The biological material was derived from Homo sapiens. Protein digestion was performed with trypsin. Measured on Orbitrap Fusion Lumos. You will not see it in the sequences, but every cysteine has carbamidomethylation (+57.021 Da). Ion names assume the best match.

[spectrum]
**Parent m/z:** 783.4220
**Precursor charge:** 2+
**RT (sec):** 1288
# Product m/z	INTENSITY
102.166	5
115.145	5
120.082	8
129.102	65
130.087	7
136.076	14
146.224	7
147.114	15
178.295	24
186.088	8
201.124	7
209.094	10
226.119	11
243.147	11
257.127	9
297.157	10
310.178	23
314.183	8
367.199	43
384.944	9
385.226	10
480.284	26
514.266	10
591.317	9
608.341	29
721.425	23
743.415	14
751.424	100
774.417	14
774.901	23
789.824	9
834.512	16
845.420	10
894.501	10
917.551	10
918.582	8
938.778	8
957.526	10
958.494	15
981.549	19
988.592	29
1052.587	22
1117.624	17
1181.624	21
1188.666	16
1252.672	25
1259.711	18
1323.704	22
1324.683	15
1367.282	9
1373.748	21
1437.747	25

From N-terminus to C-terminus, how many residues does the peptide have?
14 residues long.

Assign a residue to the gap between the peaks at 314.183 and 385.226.
The observed gap, 71.043, agrees with the residue mass of alanine (A), 71.037.

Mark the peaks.
m/z 751.424: p-CH4SO^2
m/z 129.102: y1-H2O
m/z 367.199: y3
m/z 608.341: y5
m/z 988.592: y9-CH4SO
m/z 480.284: y4
m/z 1252.672: y11
m/z 1437.747: y13
m/z 310.178: y2
m/z 721.425: y6
m/z 774.901: p-NH3^2
m/z 1323.704: y12
m/z 1052.587: y9
m/z 1181.624: y10
m/z 1373.748: y13-CH4SO
m/z 981.549: y8
m/z 1259.711: y12-CH4SO
m/z 1117.624: y10-CH4SO
m/z 1188.666: y11-CH4SO
m/z 834.512: y7
m/z 147.114: y1
m/z 774.417: p-H2O^2
m/z 136.076: imm(Y)
m/z 226.119: b2-NH3
m/z 243.147: b2
m/z 845.420: b8
m/z 385.226: b4
m/z 514.266: b5
m/z 917.551: y8-CH4SO
m/z 297.157: b3-NH3
m/z 591.317: y10^2
m/z 257.127: internal-NAA
m/z 186.088: internal-NA
m/z 314.183: b3
m/z 130.087: y1-NH3

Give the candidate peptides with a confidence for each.
KNAAEAM(+15.99)LLQLGYK
Estimated probability: 99%
Could also be: none

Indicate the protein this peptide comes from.
Double-stranded RNA-binding protein Staufen homolog 2 (STAU2, Q9NUL3), residues 363 to 376.

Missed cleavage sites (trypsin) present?
1 missed: after K1.

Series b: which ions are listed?
b2, b3, b4, b5 and b8.